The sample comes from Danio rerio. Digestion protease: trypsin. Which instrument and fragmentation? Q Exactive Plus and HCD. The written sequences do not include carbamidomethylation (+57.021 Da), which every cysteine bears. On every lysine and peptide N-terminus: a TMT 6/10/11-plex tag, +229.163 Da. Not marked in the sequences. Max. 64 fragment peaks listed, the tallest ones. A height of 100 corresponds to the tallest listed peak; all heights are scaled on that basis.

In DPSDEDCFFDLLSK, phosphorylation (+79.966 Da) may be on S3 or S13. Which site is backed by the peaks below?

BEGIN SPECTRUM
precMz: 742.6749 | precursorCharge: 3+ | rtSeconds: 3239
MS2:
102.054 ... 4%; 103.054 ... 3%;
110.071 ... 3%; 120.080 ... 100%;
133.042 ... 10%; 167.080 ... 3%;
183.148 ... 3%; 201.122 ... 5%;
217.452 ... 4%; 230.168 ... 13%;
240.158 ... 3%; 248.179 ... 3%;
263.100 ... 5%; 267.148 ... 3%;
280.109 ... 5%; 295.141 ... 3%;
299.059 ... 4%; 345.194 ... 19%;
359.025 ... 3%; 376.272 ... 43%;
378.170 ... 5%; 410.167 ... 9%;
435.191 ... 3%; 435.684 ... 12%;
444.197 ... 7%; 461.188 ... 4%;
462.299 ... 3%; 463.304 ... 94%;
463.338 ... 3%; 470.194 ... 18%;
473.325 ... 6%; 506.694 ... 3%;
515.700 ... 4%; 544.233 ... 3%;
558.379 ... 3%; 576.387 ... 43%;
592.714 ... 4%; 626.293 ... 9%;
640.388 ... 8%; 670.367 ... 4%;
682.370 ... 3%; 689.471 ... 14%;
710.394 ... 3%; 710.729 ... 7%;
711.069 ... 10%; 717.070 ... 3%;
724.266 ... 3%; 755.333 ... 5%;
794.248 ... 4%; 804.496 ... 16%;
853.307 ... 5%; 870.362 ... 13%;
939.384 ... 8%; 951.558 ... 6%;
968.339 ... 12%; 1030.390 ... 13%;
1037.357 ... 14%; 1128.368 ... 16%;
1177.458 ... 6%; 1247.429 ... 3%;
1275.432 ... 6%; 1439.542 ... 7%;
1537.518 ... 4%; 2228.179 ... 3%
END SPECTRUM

ion(s): y2+ at 463.304, y3+ at 576.387 and b7+ at 1128.368 | fits: S3 | does not fit: S13. Result: site S3, DPS[+79.9663]DEDCFFDLLSK.

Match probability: 99%
Peak assignments: y1+ (376.272), y2+ (463.304), y3+ (576.387), y4+ (689.471), y5+ (804.496), y6+ (951.558), b1+ (345.194), b4+ (724.266), b5+ (853.307), b6+ (968.339), b7+ (1128.368), b8+ (1275.432), b10+ (1537.518), y3-H2O+ (558.379), b4-H3PO4+ (626.293), b5-H3PO4+ (755.333), b6-H3PO4+ (870.362), b7-H3PO4+ (1030.390), b8-H3PO4+ (1177.458), b10-H3PO4+ (1439.542), internal LS (201.122), internal FD (263.100), internal FF-CO (267.148), internal FF (295.141), internal FFD (410.167), E immonium (102.054), F immonium (120.080), C(cam) immonium (133.042), whole tag (230.168)